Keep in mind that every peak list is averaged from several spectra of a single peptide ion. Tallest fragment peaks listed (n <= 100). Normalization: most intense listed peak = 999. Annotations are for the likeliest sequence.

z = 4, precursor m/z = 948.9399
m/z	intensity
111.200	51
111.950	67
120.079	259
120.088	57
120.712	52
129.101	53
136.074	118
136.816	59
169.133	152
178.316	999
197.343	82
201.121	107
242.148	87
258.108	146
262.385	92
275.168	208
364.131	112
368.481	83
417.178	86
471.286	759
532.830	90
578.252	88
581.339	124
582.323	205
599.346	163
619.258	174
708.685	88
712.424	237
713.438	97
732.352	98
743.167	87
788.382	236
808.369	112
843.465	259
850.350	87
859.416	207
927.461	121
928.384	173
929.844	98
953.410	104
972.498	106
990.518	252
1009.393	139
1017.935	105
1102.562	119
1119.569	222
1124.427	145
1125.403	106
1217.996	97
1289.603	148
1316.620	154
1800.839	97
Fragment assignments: 275.168 = y3 | 471.286 = y5 | 599.346 = y6 | 712.424 = y7 | 843.465 = y8 | 990.518 = y9 | 1119.569 = y10 | 578.252 = b5 | 129.101 = y1-18 | 201.121 = y2-17 | 582.323 = y6-17 | 1102.562 = y10-17 | 364.131 = b3-18 | 619.258 = internal PM[Oxidation]M[Oxidation]NI | 120.079 = immonium F | 136.074 = immonium Y | 713.438 = y7 isotope
Peptide candidates:
1. YSMPVPM[Oxidation]M[Oxidation]NIIN[Deamidated]GGEHADNNVDIQEFMIQPVGAK (0.35)
2. YSMPVPM[Oxidation]M[Oxidation]N[Deamidated]IINGGEHADNNVDIQEFMIQPVGAK (0.05)
3. YSMPVPM[Oxidation]M[Oxidation]NIINGGEHADNN[Deamidated]VDIQEFMIQPVGAK (0.05)
4. YSMPVPM[Oxidation]M[Oxidation]NIINGGEHADN[Deamidated]NVDIQEFMIQPVGAK (0.05)

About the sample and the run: Species of origin: Escherichia coli. Ion dissociation was performed by HCD.